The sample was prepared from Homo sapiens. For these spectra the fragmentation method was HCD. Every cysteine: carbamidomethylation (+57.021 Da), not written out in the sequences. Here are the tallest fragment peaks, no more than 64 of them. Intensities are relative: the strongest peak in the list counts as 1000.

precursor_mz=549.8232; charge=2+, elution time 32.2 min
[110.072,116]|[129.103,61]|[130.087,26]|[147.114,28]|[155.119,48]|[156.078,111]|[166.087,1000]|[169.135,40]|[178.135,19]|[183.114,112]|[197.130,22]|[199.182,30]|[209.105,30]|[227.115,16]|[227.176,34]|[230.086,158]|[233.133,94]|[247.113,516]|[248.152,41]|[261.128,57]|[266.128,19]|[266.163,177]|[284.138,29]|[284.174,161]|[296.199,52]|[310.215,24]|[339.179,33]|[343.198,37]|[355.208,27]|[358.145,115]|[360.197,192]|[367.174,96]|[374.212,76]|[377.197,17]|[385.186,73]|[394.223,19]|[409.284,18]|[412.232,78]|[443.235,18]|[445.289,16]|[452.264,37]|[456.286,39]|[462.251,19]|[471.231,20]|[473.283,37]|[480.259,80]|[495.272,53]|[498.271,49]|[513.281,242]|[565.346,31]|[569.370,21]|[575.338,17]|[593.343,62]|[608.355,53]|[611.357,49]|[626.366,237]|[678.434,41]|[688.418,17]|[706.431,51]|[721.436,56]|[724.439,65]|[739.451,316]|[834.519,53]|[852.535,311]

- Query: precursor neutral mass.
  1097.632 Da [(m/z − 1.00728) × 2].

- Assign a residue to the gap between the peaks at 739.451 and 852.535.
  Gap 113.084: leucine or isoleucine (L/I), residue mass 113.084.

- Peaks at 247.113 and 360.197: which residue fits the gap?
  They sit 113.084 apart, and that matches leucine or isoleucine (L/I) (residue mass 113.084).

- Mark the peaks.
  147.11 is y1; 284.17 is y2; 355.21 is y3; 412.23 is y4; 513.28 is y5; 626.37 is y6; 739.45 is y7; 852.54 is y8; 247.11 is b2; 360.20 is b3; 473.28 is b4; 129.10 is y1-18; 130.09 is y1-17; 266.16 is y2-18; 394.22 is y4-18; 495.27 is y5-18; 608.36 is y6-18; 721.44 is y7-18; 834.52 is y8-18; 183.11 is b2-64; 296.20 is b3-64; 409.28 is b4-64; 445.29 is a4; 199.18 is internal IL-28; 209.11 is internal AH; 227.18 is internal IL; 233.13 is internal M(ox)I-28; 261.13 is internal M(ox)I; 266.13 is internal GAH; 343.20 is internal ITGA; 367.17 is internal TGAH; 374.21 is internal M(ox)IL; 110.07 is H immonium

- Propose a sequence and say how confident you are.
  VM(ox)ILITGAHK (near certain, 99%)

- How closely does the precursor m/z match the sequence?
  Theory gives m/z 549.8206; the error is then +4.7 ppm.

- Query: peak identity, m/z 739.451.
  The peak at m/z 739.451 belongs to y7, i.e. the last 7 residues (LITGAHK), charge 1+.